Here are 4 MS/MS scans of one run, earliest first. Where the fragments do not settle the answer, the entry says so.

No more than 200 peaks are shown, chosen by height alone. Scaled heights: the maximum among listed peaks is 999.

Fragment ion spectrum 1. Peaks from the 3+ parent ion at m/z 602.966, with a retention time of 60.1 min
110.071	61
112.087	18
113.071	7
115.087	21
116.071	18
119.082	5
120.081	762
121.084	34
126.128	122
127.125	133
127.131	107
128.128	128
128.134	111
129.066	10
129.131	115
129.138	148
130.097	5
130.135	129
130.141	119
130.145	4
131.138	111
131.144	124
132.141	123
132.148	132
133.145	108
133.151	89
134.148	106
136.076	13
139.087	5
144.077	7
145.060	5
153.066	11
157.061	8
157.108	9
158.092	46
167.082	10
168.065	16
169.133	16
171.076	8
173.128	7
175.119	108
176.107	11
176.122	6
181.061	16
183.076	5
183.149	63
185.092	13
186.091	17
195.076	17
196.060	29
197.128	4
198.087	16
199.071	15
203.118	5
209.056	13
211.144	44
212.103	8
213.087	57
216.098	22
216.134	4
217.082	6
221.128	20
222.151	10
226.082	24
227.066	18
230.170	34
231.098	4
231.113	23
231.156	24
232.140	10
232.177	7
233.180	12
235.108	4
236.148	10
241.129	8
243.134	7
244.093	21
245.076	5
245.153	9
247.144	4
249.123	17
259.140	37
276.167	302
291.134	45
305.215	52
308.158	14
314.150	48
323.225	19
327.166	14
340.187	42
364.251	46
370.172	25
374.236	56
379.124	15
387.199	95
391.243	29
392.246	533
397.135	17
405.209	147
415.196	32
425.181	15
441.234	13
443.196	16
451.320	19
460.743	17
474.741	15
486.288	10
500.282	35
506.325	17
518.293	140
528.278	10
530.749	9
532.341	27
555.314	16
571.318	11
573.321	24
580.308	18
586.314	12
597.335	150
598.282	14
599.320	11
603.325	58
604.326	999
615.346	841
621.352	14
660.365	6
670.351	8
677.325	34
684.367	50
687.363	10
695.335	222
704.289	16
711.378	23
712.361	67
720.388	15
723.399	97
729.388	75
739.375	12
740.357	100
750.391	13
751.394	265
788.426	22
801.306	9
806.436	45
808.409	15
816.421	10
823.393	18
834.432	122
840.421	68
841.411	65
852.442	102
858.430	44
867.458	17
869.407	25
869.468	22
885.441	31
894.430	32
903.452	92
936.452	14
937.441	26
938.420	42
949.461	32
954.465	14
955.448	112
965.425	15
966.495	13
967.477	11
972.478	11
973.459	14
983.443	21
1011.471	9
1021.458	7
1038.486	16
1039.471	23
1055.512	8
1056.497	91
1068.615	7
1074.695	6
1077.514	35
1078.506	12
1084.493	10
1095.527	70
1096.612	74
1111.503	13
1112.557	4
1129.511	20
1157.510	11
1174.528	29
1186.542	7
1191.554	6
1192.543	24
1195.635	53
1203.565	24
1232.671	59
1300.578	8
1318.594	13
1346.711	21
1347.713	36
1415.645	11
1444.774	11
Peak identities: 175.119 -> y1, 276.167 -> y2, 405.209 -> y3, 518.293 -> y4, 615.346 -> y5, 729.388 -> y6, 858.430 -> y7, 955.448 -> y8, 1056.497 -> y9, 1203.565 -> y10, 1318.594 -> y11, 1415.645 -> y12, 392.246 -> b1, 751.394 -> b4, 852.442 -> b5, 949.461 -> b6, 1192.543 -> b8, 157.108 -> y1-H2O, 158.092 -> y1-NH3, 259.140 -> y2-NH3, 387.199 -> y3-H2O, 500.282 -> y4-H2O, 597.335 -> y5-H2O, 711.378 -> y6-H2O, 712.361 -> y6-NH3, 840.421 -> y7-H2O, 841.411 -> y7-NH3, 937.441 -> y8-H2O, 938.420 -> y8-NH3, 1038.486 -> y9-H2O, 1039.471 -> y9-NH3, 1186.542 -> y10-NH3, 1300.578 -> y11-H2O, 586.314 -> b3-H2O, 834.432 -> b5-H2O, 1174.528 -> b8-H2O, 364.251 -> a1, 723.399 -> a4, 171.076 -> internal TN(-nh3)-CO, 181.061 -> internal TN(-nh3)-H2O, 183.149 -> internal PL-CO, 185.092 -> internal PD-CO, 199.071 -> internal TN(-nh3), 209.056 -> internal N(-nh3)E-H2O, 211.144 -> internal PL, 212.103 -> internal NP, 213.087 -> internal PD, 216.098 -> internal EN-CO, 221.128 -> internal FT-CO, 226.082 -> internal EN-H2O, 227.066 -> internal N(-nh3)E, 231.098 -> internal ET, 231.113 -> internal FT-H2O, 243.134 -> internal LE, 244.093 -> internal EN, 249.123 -> internal FT, 340.187 -> internal PLE, 441.234 -> internal PLET, 112.087 -> imm(R-NH3), 120.081 -> imm(F), 305.215 -> whole tag, 126.128 -> reporter, 127.125 -> reporter, 127.131 -> reporter, 128.128 -> reporter, 128.134 -> reporter, 129.131 -> reporter, 129.138 -> reporter, 130.135 -> reporter, 130.141 -> reporter, 130.145 -> reporter, 131.138 -> reporter, 131.144 -> reporter, 132.141 -> reporter, 132.148 -> reporter, 133.145 -> reporter, 133.151 -> reporter, 134.148 -> reporter, 121.084 -> imm(F) 13C, 176.122 -> y1 13C
Rank 1: (tmtpro)-SPDFTN(-nh3)ENPLETR, probability 0.60; alternatively (tmtpro)-SPDFTNEN(-nh3)PLETR, probability 0.10; alternatively anything else, probability 0.30
The fragments leave the site open.

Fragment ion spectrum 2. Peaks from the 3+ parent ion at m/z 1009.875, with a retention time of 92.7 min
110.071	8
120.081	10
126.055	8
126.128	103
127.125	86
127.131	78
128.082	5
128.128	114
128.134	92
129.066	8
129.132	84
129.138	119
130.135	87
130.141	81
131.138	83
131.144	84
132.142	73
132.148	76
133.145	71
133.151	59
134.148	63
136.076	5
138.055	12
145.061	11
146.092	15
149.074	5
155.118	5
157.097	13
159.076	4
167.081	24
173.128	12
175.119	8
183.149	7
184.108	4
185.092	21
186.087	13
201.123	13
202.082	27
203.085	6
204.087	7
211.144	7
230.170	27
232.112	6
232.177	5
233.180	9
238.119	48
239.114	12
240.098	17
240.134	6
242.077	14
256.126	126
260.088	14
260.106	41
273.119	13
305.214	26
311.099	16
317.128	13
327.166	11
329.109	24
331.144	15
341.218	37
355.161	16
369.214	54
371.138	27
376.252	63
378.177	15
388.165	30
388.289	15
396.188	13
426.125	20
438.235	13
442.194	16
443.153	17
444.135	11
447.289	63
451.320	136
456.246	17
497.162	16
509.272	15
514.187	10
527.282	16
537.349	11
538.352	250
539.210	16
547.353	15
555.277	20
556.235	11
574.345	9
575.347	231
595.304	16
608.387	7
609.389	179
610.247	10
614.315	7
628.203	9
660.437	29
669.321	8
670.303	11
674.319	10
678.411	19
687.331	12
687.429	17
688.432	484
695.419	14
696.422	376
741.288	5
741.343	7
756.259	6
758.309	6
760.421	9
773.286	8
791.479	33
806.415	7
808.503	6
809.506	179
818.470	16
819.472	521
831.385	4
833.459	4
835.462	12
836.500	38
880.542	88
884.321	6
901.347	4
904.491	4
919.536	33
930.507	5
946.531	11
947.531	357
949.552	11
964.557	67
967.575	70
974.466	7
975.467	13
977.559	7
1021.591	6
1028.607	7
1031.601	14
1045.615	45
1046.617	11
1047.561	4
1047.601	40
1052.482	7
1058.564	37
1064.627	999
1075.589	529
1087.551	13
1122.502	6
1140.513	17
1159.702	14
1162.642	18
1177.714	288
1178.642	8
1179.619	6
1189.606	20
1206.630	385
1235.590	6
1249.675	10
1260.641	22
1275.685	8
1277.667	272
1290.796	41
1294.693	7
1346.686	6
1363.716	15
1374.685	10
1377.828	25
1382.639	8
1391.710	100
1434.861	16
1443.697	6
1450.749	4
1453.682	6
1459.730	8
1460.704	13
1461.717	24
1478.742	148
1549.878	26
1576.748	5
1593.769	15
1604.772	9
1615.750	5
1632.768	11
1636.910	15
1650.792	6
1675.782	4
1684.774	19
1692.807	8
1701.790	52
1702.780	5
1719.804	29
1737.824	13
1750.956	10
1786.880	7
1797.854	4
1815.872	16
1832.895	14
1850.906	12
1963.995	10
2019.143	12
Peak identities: 451.320 -> y1, 538.352 -> y2, 609.389 -> y3, 696.422 -> y4, 809.506 -> y5, 880.542 -> y6, 967.575 -> y7, 1064.627 -> y8, 1177.714 -> y9, 1290.796 -> y10, 1377.828 -> y11, 1434.861 -> y12, 1549.878 -> y13, 1636.910 -> y14, 1750.956 -> y15, 376.252 -> b1, 447.289 -> b2, 575.347 -> b3, 688.432 -> b4, 819.472 -> b5, 947.531 -> b6, 1075.589 -> b7, 1206.630 -> b8, 1277.667 -> b9, 1391.710 -> b10, 1478.742 -> b11, 1593.769 -> b12, 1650.792 -> b13, 1737.824 -> b14, 1850.906 -> b15, 1963.995 -> b16, 678.411 -> y4-H2O, 1047.601 -> y8-NH3, 1159.702 -> y9-H2O, 930.507 -> b6-NH3, 1058.564 -> b7-NH3, 1189.606 -> b8-NH3, 1260.641 -> b9-NH3, 1374.685 -> b10-NH3, 1461.717 -> b11-NH3, 1576.748 -> b12-NH3, 1632.768 -> b13-H2O, 1719.804 -> b14-H2O, 1832.895 -> b15-H2O, 547.353 -> a3, 660.437 -> a4, 791.479 -> a5, 919.536 -> a6, 1178.642 -> a8, 1249.675 -> a9, 1363.716 -> a10, 1450.749 -> a11, 145.061 -> internal GS, 157.097 -> internal PS-CO, 159.076 -> internal SA, 167.081 -> internal PS-H2O, 173.128 -> internal SI-CO, 183.149 -> internal LP-CO, 185.092 -> internal PS, 186.087 -> internal AN, 201.123 -> internal SI, 202.082 -> internal NS, 203.085 -> internal MA, 211.144 -> internal LP, 232.112 -> internal MQ-CO, 242.077 -> internal SN(deam)G-H2O, 260.088 -> internal SN(deam)G, 260.106 -> internal MQ, 273.119 -> internal ANS, 317.128 -> internal MAN, 331.144 -> internal QMA, 369.214 -> internal LPSA, 388.165 -> internal MQQ, 456.246 -> internal PSALS, 527.282 -> internal PSALSA, 305.214 -> whole tag, 126.128 -> reporter, 127.125 -> reporter, 127.131 -> reporter, 128.128 -> reporter, 128.134 -> reporter, 129.132 -> reporter, 129.138 -> reporter, 130.135 -> reporter, 130.141 -> reporter, 131.138 -> reporter, 131.144 -> reporter, 132.142 -> reporter, 132.148 -> reporter, 133.145 -> reporter, 133.151 -> reporter, 134.148 -> reporter
Rank 1: (tmtpro)-AAQLMQQMANSN(deam)GSILPSALSASK(tmtpro), probability 0.99
PTMs: a TMTpro tag on the N-terminus, deamidation on N12 and a TMTpro tag on K24 | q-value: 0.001 | Source protein: BAR/IMD domain-containing adapter protein 2 (Baiap2, Q6GMN2)

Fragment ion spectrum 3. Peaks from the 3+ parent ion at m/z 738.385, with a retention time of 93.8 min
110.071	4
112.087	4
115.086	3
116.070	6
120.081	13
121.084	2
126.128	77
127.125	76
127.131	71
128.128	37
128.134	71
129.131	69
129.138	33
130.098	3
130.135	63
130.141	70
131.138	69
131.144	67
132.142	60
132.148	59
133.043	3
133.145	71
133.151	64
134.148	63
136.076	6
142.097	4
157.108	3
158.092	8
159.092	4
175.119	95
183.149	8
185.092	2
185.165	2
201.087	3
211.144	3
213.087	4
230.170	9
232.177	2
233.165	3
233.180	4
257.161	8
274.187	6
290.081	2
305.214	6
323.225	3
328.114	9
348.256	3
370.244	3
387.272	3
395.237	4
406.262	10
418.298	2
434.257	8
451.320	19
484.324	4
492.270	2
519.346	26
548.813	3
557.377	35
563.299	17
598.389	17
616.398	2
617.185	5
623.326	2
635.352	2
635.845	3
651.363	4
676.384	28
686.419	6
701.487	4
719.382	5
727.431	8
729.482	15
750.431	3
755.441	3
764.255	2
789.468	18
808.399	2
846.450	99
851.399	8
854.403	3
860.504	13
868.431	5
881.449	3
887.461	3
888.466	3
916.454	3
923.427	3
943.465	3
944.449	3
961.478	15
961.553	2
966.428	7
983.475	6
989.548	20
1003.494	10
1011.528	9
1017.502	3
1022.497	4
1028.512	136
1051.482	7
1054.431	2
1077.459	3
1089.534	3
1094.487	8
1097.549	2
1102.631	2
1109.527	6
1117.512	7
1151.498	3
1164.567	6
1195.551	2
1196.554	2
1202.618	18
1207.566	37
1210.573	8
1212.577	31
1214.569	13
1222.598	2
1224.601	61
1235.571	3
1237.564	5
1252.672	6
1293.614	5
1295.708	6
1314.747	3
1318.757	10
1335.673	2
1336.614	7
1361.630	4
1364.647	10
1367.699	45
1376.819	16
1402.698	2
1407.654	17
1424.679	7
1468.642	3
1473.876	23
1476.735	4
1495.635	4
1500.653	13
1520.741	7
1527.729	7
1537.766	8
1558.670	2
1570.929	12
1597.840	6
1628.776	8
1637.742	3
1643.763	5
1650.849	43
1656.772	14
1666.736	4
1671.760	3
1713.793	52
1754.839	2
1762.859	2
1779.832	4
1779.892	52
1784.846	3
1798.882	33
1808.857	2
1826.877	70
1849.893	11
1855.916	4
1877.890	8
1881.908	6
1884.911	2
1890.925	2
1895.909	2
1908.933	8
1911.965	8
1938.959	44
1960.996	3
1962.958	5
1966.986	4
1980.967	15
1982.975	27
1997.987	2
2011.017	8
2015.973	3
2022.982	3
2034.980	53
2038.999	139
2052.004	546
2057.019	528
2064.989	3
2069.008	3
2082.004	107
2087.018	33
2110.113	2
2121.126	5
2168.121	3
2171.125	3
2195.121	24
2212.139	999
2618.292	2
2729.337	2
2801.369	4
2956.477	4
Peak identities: 175.119 -> y1, 274.187 -> y2, 387.272 -> y3, 557.377 -> y5, 686.419 -> y6, 846.450 -> y7, 961.478 -> y8, 1089.534 -> y9, 1202.618 -> y10, 1424.679 -> y12, 1537.766 -> y13, 1650.849 -> y14, 1779.892 -> y15, 434.257 -> b1, 563.299 -> b2, 676.384 -> b3, 789.468 -> b4, 860.504 -> b5, 1011.528 -> b6, 1252.672 -> b8, 1367.699 -> b9, 1527.729 -> b10, 1656.772 -> b11, 1713.793 -> b12, 1826.877 -> b13, 157.108 -> y1-H2O, 158.092 -> y1-NH3, 257.161 -> y2-NH3, 370.244 -> y3-NH3, 943.465 -> y8-H2O, 944.449 -> y8-NH3, 1336.614 -> y11-NH3, 1407.654 -> y12-NH3, 1520.741 -> y13-NH3, 1762.859 -> y15-NH3, 881.449 -> y15-H2O^2, 1808.857 -> b13-H2O, 406.262 -> a1, 1628.776 -> a11, 1798.882 -> a13, 112.087 -> imm(R-NH3), 133.043 -> imm(C(cam)), 305.214 -> whole tag, 126.128 -> reporter, 127.125 -> reporter, 127.131 -> reporter, 128.128 -> reporter, 128.134 -> reporter, 129.131 -> reporter, 129.138 -> reporter, 130.135 -> reporter, 130.141 -> reporter, 131.138 -> reporter, 131.144 -> reporter, 132.142 -> reporter, 132.148 -> reporter, 133.145 -> reporter, 133.151 -> reporter, 134.148 -> reporter
Rank 1: (tmtpro)-EELIAELQDC(cam)EGLIVR and a sodium ion in place of a proton (+21.982 Da), position not fixed by the fragments, probability 0.90
Source protein: D-3-phosphoglycerate dehydrogenase (Phgdh, O08651)

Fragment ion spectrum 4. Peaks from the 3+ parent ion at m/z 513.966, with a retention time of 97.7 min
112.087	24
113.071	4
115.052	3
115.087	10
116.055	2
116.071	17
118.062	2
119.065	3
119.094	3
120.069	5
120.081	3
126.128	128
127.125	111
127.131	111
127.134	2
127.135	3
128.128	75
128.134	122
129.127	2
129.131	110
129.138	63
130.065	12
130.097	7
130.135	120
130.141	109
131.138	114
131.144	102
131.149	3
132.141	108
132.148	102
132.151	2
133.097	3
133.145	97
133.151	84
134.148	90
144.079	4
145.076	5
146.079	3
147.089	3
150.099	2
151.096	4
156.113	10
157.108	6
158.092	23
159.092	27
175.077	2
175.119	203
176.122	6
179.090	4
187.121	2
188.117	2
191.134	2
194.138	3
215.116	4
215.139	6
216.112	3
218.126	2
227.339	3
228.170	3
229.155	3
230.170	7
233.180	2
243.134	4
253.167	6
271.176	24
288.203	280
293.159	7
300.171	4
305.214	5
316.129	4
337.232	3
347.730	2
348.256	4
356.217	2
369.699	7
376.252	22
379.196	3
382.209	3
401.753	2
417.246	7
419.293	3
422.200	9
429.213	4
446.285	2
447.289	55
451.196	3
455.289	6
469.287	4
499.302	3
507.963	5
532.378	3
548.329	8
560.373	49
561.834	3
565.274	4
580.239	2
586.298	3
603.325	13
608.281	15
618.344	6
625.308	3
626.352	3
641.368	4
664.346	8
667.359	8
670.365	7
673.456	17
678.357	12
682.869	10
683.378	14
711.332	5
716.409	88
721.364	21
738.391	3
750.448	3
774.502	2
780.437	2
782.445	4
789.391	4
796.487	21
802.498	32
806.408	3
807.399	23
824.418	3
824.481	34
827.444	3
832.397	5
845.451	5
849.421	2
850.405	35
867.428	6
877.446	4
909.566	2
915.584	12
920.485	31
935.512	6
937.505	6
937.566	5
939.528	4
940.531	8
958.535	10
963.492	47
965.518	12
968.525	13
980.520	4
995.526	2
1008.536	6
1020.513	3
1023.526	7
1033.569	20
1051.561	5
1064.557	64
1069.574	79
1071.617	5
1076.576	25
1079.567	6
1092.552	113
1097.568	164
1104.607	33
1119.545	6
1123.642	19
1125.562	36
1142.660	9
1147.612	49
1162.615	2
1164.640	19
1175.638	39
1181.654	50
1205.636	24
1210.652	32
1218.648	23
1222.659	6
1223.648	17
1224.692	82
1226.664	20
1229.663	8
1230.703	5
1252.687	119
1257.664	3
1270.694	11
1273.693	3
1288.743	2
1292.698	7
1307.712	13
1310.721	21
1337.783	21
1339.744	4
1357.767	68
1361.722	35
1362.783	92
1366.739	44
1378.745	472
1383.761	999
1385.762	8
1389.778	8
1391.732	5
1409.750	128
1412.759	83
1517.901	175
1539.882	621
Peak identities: 175.119 -> y1, 288.203 -> y2, 417.246 -> y3, 603.325 -> y4, 716.409 -> y5, 867.428 -> y6, 980.520 -> y7, 1164.640 -> y9, 376.252 -> b1, 447.289 -> b2, 560.373 -> b3, 673.456 -> b4, 824.481 -> b5, 937.566 -> b6, 1123.642 -> b7, 1252.687 -> b8, 157.108 -> y1-H2O, 158.092 -> y1-NH3, 271.176 -> y2-NH3, 586.298 -> y4-NH3, 293.159 -> y4-H2O^2, 849.421 -> y6-H2O, 850.405 -> y6-NH3, 963.492 -> y7-NH3, 1076.576 -> y8-NH3, 1147.612 -> y9-NH3, 348.256 -> a1, 419.293 -> a2, 532.378 -> a3, 796.487 -> a5, 909.566 -> a6, 1224.692 -> a8, 507.963 -> precursor-H2O^3, 1539.882 -> precursor, 429.213 -> internal LWE, 451.196 -> internal E(na)LW, 580.239 -> internal E(na)LWE, 112.087 -> imm(R-NH3), 159.092 -> imm(W), 305.214 -> whole tag, 126.128 -> reporter, 127.125 -> reporter, 127.131 -> reporter, 127.134 -> reporter, 127.135 -> reporter, 128.128 -> reporter, 128.134 -> reporter, 129.127 -> reporter, 129.131 -> reporter, 129.138 -> reporter, 130.135 -> reporter, 130.141 -> reporter, 131.138 -> reporter, 131.144 -> reporter, 131.149 -> reporter, 132.141 -> reporter, 132.148 -> reporter, 132.151 -> reporter, 133.145 -> reporter, 133.151 -> reporter, 134.148 -> reporter, 176.122 -> y1 13C
Rank 1: (tmtpro)-AALLELWELR plus a sodium ion in place of a proton (+21.982 Da), site not determined, probability 0.90

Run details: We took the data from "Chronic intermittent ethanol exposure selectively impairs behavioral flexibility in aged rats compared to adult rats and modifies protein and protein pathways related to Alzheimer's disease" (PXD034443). Species: Rattus norvegicus. Sample details: material: hippocampus; time: young adult (8 weeks old at start); tmt mix: ethanol gavage and water gavage rats; fraction: 14. Proteolytic enzyme: trypsin. For these measurements the instrument was Q Exactive HF.